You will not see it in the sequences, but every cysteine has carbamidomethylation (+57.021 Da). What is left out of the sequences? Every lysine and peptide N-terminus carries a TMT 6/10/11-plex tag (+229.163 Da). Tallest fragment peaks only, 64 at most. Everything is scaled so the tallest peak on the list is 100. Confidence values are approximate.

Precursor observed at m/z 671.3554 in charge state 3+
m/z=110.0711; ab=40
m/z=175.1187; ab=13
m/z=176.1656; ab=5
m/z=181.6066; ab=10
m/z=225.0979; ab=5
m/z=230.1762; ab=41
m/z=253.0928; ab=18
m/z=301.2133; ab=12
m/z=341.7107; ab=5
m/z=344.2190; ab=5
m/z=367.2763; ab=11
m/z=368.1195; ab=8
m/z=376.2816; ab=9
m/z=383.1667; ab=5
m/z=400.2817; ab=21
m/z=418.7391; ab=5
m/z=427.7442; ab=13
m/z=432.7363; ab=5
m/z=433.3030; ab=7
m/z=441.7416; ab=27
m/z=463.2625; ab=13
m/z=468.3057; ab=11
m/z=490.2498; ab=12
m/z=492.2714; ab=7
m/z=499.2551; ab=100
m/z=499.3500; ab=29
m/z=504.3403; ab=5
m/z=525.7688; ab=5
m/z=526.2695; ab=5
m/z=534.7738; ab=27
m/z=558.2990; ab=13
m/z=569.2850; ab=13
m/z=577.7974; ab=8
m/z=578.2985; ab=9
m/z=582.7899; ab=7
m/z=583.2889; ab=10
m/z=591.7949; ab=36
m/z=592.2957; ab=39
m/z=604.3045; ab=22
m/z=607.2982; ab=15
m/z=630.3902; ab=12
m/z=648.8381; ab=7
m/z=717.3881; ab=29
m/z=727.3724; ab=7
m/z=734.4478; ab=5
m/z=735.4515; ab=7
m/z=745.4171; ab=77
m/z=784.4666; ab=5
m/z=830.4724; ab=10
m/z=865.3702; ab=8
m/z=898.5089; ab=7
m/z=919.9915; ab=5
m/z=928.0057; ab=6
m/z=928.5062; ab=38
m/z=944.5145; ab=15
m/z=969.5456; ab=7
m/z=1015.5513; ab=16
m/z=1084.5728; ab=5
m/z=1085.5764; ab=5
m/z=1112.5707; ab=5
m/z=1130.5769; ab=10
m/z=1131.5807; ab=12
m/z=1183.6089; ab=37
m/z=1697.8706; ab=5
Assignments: {"imm H": 110.07, "y1": 175.12, "internal DH-CO": 225.10, "internal DH": 253.09, "b1": 301.21, "internal DHD": 368.12, "b2": 400.28, "b6-H2O 2+": 432.74, "b6 2+": 441.74, "b7-H2O 2+": 490.25, "b7 2+": 499.26, "b3": 499.35, "b8-H2O 2+": 525.77, "b8-H2O 2+ isotope": 526.27, "b8 2+": 534.77, "b9-H2O 2+": 582.79, "b9-NH3 2+": 583.29, "b9 2+": 591.79, "b9 2+ isotope": 592.30, "y5": 604.30, "b4": 630.39, "y6": 717.39, "b5": 745.42, "y7": 830.47, "y8": 944.51, "y9": 1015.55, "y10-H2O": 1112.57, "y10": 1130.58, "y10 isotope": 1131.58}
Best candidate: AVVMDHDANIIS(+27.99)VSQR [toss-up, 45%]; else AVVMDHDANIISVS(+27.99)QR [toss-up, 45%]; else none of these [long shot, 10%]
Protein: Glycerol kinase (glpK, P0A6F4)
Protein's organism: Escherichia coli

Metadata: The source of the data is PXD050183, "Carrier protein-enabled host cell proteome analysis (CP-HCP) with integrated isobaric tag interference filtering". Organism(s): Escherichia coli. DH5-alpha E. coli grown in LB, lysed, trypsin-digested, TMT-labelled and multiplexed with varying carrier proteome and BSA; analysed on Orbitrap Fusion by data-dependent MS2 or SPS-MS3 with real-time search. Experimental condition: strain: DH5-alpha; material: cell lysate digest; medium: LB broth. Protease used: trypsin. Run on Orbitrap Fusion, fragmented with HCD.